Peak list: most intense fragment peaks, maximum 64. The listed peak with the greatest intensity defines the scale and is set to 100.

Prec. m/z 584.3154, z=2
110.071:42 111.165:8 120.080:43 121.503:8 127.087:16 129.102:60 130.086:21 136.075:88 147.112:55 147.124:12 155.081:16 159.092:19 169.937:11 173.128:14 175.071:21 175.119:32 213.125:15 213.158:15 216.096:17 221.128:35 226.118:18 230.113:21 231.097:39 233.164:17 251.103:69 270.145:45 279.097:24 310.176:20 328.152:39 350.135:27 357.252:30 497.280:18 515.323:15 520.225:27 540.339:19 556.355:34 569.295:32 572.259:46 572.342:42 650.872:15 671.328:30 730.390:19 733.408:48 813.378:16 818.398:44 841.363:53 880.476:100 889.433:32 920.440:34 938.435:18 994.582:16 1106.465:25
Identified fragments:
imm. F 120.08
y(1)-H2O 129.10
y(1)-NH3 130.09
y(1) 147.11
b(2) 175.07
b(3)-H2O 270.15
y(8)++ 497.28
y(6) 733.41
y(7) 880.48
Best match: SSIFEEISKK, good
Molecular formula: C52H86N12O18 | Calculated mass: 1166.6183 Da | Precursor error: -1.8 ppm | Bonds covered: 4 of 9 | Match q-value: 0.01 | Species: Homo sapiens | Order not fixed by the main ion series: E5-K9

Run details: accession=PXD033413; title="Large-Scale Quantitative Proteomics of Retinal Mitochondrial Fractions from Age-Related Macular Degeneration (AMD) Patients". Sampled organism(s): Homo sapiens. The sample: material: retinal pigment epithelium, organelle-enriched fraction; clinical group: no AMD (Minnesota Grading System stage 1). Proteolysis: trypsin. The experiment used Orbitrap Fusion Lumos as its mass spectrometer.